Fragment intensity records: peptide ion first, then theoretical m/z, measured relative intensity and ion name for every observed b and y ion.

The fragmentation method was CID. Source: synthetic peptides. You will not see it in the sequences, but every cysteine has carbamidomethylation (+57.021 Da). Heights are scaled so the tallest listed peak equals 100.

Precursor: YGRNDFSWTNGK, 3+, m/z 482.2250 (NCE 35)
147.113  2 y1; 189.100  1 b3^2; 204.134  3 y2; 210.116  1 y4^2; 221.092  1 b2; 246.122  3 b4^2; 303.156  49 y5^2; 303.635  49 b5^2; 318.177  7 y3; 346.672  32 y6^2;
377.169  52 b6^2; 377.193  52 b3; 419.225  62 y4; 420.206  60 y7^2; 420.685  60 b7^2; 477.719  1 y8^2; 491.236  11 b4; 513.725  20 b8^2; 564.249  7 b9^2; 605.304  85 y5;
606.263  47 b5; 612.791  7 y10^2; 621.270  7 b10^2; 641.302  20 y11^2; 649.781  13 b11^2; 692.336  100 y6; 753.331  29 b6; 839.405  5 y7; 840.363  21 b7; 1026.443  1 b8;
1127.490  1 b9

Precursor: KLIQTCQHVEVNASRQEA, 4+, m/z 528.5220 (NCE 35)
178.139  1 b3^2; 219.098  2 y2; 242.168  2 b4^2; 242.186  2 b2; 252.132  1 y4^2; 295.648  5 y5^2; 331.167  7 y6^2; 337.180  1 b8^3; 347.156  3 y3; 355.270  2 b3;
370.203  3 b9^3; 388.188  7 y7^2; 413.217  4 b10^3; 436.737  4 b7^2; 437.723  3 y8^2; 446.240  6 b11^3; 456.560  3 y12^3; 483.329  9 b4; 484.254  15 b12^3; 502.244  36 y9^2;
503.257  18 y4; 505.266  14 b8^2; 507.933  32 b13^3; 509.904  5 y13^3; 543.586  1 y14^3; 551.778  2 y10^2; 554.800  3 b9^2; 584.377  7 b5; 586.273  3 y15^3; 588.977  14 b15^3;
590.289  31 y5; 619.322  20 b10^2; 620.307  21 y11^2; 623.967  4 y16^3; 631.664  16 b16^3; 661.326  40 y6; 661.662  40 y17^3; 668.856  100 b11^2; 674.678  93 b17^3; 684.337  6 y12^2;
725.877  49 b12^2; 744.407  7 b6; 761.396  15 b13^2; 775.369  1 y7; 814.876  1 y14^2; 872.466  1 b7; 874.438  1 y8; 878.905  1 y15^2; 1009.525  1 b8; 1011.513  1 b17^2;
1108.593  1 b9; 1237.636  1 b10

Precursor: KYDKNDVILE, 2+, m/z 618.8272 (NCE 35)
261.145  35 y2; 292.166  3 b2; 325.169  1 b5^2; 374.229  4 y3; 382.682  1 b6^2; 407.193  9 b3; 432.217  4 b7^2; 473.248  5 y8^2; 473.297  5 y4; 488.759  46 b8^2;
535.287  5 b4; 545.301  98 b9^2; 588.324  1 y5; 649.330  3 b5; 702.367  1 y6; 764.357  12 b6; 830.462  7 y7; 863.426  29 b7; 945.489  11 y8; 976.510  100 b8;
1089.594  9 b9; 1108.552  28 y9

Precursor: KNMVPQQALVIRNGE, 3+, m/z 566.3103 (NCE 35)
205.082  2 y2; 237.131  1 b4^2; 238.117  1 y4^2; 243.145  2 b2; 294.659  4 y5^2; 319.125  8 y3; 344.193  7 y6^2; 349.686  4 b6^2; 374.186  3 b3; 400.735  14 y7^2;
413.716  13 b7^2; 436.253  10 y8^2; 449.234  39 b8^2; 473.254  92 b4; 475.226  38 y4; 500.283  6 y9^2; 505.776  84 b9^2; 555.310  100 b10^2; 564.312  1 y10^2; 570.307  5 b5;
588.310  94 y5; 611.852  39 b11^2; 612.838  53 y11^2; 662.373  3 y12^2; 687.378  77 y6; 689.903  60 b12^2; 698.365  9 b6; 727.893  4 y13^2; 746.924  13 b13^2; 775.435  53 b14^2;
784.914  11 y14^2; 800.462  40 y7; 826.424  6 b7; 871.500  12 y8; 897.461  11 b8; 999.558  1 y9; 1010.545  7 b9; 1109.614  2 b10; 1222.698  1 b11; 1224.670  1 y11

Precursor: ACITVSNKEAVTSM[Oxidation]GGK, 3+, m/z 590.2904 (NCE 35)
204.134  3 y2; 232.075  12 b2; 248.115  1 y5^2; 261.156  3 y3; 298.639  2 y6^2; 345.159  7 b3; 348.173  5 y7^2; 408.191  6 y4; 446.207  7 b4; 448.213  1 y9^2;
495.223  19 y5; 502.247  15 b9^2; 512.261  3 y10^2; 537.766  26 b10^2; 545.275  13 b5; 569.282  17 y11^2; 596.271  20 y6; 612.798  17 y12^2; 632.307  2 b6; 637.824  12 b12^2;
662.332  13 y13^2; 681.340  3 b13^2; 695.339  20 y7; 712.856  70 y14^2; 746.350  5 b7; 766.376  11 y8; 769.398  100 y15^2; 783.369  5 b15^2; 811.879  4 b16^2; 849.413  2 y16^2;
874.445  2 b8; 895.419  3 y9; 1003.488  4 b9; 1023.514  1 y10; 1074.525  11 b10; 1173.593  1 b11; 1274.641  1 b12; 1424.705  1 y14

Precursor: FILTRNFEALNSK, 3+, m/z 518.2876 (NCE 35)
174.598  1 y3^2; 234.145  11 y2; 261.160  40 b2; 266.658  1 y5^2; 331.179  1 y6^2; 348.188  2 y3; 373.221  1 b6^2; 374.244  5 b3; 461.735  6 y8^2; 475.292  1 b4;
532.309  19 y5; 539.786  3 y9^2; 546.795  1 b9^2; 631.393  1 b5; 646.852  100 y11^2; 660.359  1 b11^2; 661.352  11 y6; 703.394  9 y12^2; 703.875  9 b12^2; 745.436  2 b6;
808.420  2 y7; 892.504  1 b7; 922.463  1 y8; 1021.547  1 b8; 1092.584  1 b9; 1179.612  1 y10; 1205.668  1 b10

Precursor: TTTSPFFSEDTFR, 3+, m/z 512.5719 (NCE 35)
175.119  12 y1; 203.103  15 b2; 212.121  2 y3^2; 269.635  5 y4^2; 304.150  5 b3; 322.187  24 y2; 334.156  11 y5^2; 377.672  73 y6^2; 423.235  31 y3; 488.235  37 b5;
524.740  12 y8^2; 538.262  100 y4; 573.267  10 y9^2; 616.783  8 y10^2; 635.304  31 b6; 667.305  69 y5; 667.307  69 y11^2; 754.337  60 y6; 782.372  18 b7; 869.404  5 b8;
901.405  5 y7; 998.447  1 b9; 1048.473  1 y8; 1113.474  1 b10

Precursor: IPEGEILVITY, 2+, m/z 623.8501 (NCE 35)
182.081  8 y1; 211.144  1 b2; 283.129  56 y2; 340.187  1 b3; 396.213  35 y3; 397.208  6 b4; 495.281  7 y4; 526.251  6 b5; 608.365  6 y5; 639.335  5 b6;
721.449  4 y6; 752.419  13 b7; 850.492  1 y7; 851.487  79 b8; 907.513  1 y8; 964.571  100 b9; 1065.619  35 b10; 1133.609  1 y10

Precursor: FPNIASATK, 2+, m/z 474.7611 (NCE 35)
147.113  1 y1; 239.137  1 y5^2; 245.128  8 b2; 248.160  2 y2; 319.198  2 y3; 352.701  2 y7^2; 359.171  4 b3; 401.227  100 y8^2; 406.230  8 y4; 477.267  2 y5;
543.293  2 b5; 590.351  10 y6; 630.325  1 b6; 701.362  1 b7; 704.394  36 y7; 801.446  12 y8; 802.409  4 b8

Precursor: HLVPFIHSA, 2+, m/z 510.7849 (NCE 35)
177.087  1 y2; 251.150  29 b2; 314.146  11 y3; 350.219  15 b3; 354.216  5 b6^2; 422.745  49 b7^2; 427.230  4 y4; 442.255  5 y8^2; 466.261  100 b8^2; 594.340  3 b5;
671.351  21 y6; 707.424  14 b6; 770.420  24 y7; 844.483  1 b7; 883.504  5 y8; 931.515  1 b8

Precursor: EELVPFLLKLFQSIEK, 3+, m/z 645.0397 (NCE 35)
195.123  1 y3^2; 259.092  1 b2; 276.155  1 y2; 372.177  1 b3; 376.203  1 y6^2; 389.239  1 y3; 432.745  1 y7^2; 471.245  1 b4; 476.271  1 y4; 496.792  1 y8^2;
553.334  1 y9^2; 568.298  1 b5; 591.860  1 b10^2; 604.330  1 y5; 609.876  1 y10^2; 665.394  1 b11^2; 683.411  1 y11^2; 715.366  1 b6; 729.424  1 b12^2; 731.937  100 y12^2;
751.398  1 y6; 781.471  3 y13^2; 828.450  1 b7; 829.482  1 b14^2; 838.013  4 y14^2; 864.483  1 y7; 902.535  1 y15^2; 941.534  1 b8; 992.578  1 y8; 1069.629  1 b9;
1105.662  1 y9; 1218.746  1 y10; 1675.019  1 y14

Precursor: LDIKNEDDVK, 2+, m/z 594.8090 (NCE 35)
229.118  2 b2; 246.181  31 y2; 292.674  1 b5^2; 303.142  1 y5^2; 342.202  2 b3; 357.195  1 b6^2; 360.164  1 y6^2; 361.208  8 y3; 424.211  4 y7^2; 470.297  2 b4;
472.222  3 b8^2; 476.235  4 y4; 480.753  100 y8^2; 521.756  1 b9^2; 538.267  9 y9^2; 584.340  2 b5; 605.278  2 y5; 713.383  3 b6; 719.321  33 y6; 828.410  10 b7;
847.416  15 y7; 943.437  46 b8; 960.500  4 y8; 1042.505  7 b9; 1075.527  1 y9

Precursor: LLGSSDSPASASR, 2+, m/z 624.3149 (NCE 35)
175.119  1 y1; 227.175  14 b2; 262.151  5 y2; 284.197  6 b3; 294.659  1 y6^2; 333.188  5 y3; 338.175  1 y7^2; 371.229  6 b4; 420.220  8 y4; 439.204  1 y9^2;
458.261  3 b5; 482.720  1 y10^2; 491.257  3 y5; 511.231  17 y11^2; 567.773  22 y12^2; 573.288  20 b6; 588.310  50 y6; 660.320  7 b7; 675.342  34 y7; 757.373  1 b8;
790.369  28 y8; 828.410  3 b9; 877.401  35 y9; 915.442  2 b10; 964.433  14 y10; 986.479  4 b11; 1021.454  100 y11; 1073.511  2 b12; 1134.539  1 y12